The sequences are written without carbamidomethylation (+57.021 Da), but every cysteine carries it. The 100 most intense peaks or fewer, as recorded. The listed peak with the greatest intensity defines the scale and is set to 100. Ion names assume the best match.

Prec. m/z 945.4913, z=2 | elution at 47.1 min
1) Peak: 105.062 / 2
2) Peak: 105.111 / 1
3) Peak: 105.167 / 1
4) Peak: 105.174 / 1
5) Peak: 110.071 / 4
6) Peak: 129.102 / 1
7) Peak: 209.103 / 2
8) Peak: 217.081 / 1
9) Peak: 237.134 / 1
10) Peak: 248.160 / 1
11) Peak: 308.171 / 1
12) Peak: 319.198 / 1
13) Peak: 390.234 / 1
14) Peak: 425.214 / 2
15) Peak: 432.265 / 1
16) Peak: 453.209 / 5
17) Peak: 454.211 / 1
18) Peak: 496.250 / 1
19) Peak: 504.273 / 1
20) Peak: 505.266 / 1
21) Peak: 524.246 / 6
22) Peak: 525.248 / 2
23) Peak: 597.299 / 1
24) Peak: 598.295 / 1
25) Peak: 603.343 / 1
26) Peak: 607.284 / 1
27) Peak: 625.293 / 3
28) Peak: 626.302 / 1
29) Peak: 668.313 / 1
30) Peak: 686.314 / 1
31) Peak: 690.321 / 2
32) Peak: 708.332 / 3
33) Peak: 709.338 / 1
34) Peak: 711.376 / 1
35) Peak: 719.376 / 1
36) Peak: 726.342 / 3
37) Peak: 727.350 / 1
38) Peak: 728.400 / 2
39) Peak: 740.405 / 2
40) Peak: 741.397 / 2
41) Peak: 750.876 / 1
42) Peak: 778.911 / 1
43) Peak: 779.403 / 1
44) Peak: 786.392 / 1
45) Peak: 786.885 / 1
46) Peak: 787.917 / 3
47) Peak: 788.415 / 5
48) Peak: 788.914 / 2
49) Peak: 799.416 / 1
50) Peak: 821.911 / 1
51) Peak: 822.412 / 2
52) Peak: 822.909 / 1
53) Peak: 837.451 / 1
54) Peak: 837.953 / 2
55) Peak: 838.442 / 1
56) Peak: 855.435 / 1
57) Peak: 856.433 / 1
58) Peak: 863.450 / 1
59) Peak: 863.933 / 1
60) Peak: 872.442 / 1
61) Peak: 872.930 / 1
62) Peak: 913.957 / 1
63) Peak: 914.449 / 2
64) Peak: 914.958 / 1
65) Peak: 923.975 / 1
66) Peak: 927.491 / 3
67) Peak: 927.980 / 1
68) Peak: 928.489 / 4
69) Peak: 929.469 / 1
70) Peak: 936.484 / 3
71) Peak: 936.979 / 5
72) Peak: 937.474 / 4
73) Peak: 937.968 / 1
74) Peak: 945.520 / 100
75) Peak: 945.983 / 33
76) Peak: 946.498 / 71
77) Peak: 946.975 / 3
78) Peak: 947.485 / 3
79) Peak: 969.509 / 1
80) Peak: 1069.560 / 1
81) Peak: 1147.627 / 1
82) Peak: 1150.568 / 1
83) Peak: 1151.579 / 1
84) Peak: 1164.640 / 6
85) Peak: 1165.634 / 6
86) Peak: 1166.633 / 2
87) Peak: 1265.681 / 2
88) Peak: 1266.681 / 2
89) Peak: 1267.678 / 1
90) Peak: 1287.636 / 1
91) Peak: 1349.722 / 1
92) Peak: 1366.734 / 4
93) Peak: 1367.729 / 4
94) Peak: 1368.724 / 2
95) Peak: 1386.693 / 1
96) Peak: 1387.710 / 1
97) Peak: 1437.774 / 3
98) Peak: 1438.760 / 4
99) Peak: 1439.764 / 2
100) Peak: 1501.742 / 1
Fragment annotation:
248.160,y2 +TK
319.198,y3 +A
390.234,y4 +A
504.273,y5 +N
603.343,y6 +V
740.405,y7 +H
855.435,y8 +D
1164.640,y11 +PVL
1265.681,y12 +T
1366.734,y13 +T
1437.774,y14 +A
787.917,y15^2+ +H
837.451,y16^2+ +V
217.081,b2 +SE
453.209,b4 +VH
524.246,b5 +A
625.293,b6 +T
726.342,b7 +T
1150.568,b11
1287.636,b12 +H
1386.693,b13 +V
750.876,b14^2+ +N
786.392,b15^2+ +A
821.911,b16^2+ +A
872.442,b17^2+ +T
129.102,y1-18
1349.722,y13-17
778.911,y15-18^2+
779.403,y15-17^2+
607.284,b6-18
708.332,b7-18
863.933,b17-17^2+
425.214,a4
496.250,a5
597.299,a6
936.484,precursor-18^2+
936.979,precursor-17^2+
209.103,internal HA
237.134,internal VH
308.171,internal VHA
110.071,imm H
454.211,b4 isotope
525.248,b5 isotope
626.302,b6 isotope
709.338,b7-18 isotope
727.350,b7 isotope
788.415,y15^2+ isotope
788.914,y15^2+ 2nd isotope
822.412,b16^2+ isotope
822.909,b16^2+ 2nd isotope
837.953,y16^2+ isotope
937.474,precursor-17^2+ isotope
937.968,precursor-17^2+ 2nd isotope
1151.579,b11 isotope
1165.634,y11 isotope
1166.633,y11 2nd isotope
1266.681,y12 isotope
1267.678,y12 2nd isotope
1367.729,y13 isotope
1368.724,y13 2nd isotope
Candidates:
  SEVHATTPVLDHVNAATK [0.99]
Calculated monoisotopic mass: 1888.9643 Da
Error: +2.0 ppm
Observed mass: 1888.968 Da

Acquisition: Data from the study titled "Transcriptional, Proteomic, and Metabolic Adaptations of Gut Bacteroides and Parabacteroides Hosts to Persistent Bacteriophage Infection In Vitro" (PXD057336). The digest was prepared with trypsin. Acquired on Orbitrap Exploris 480 with HCD.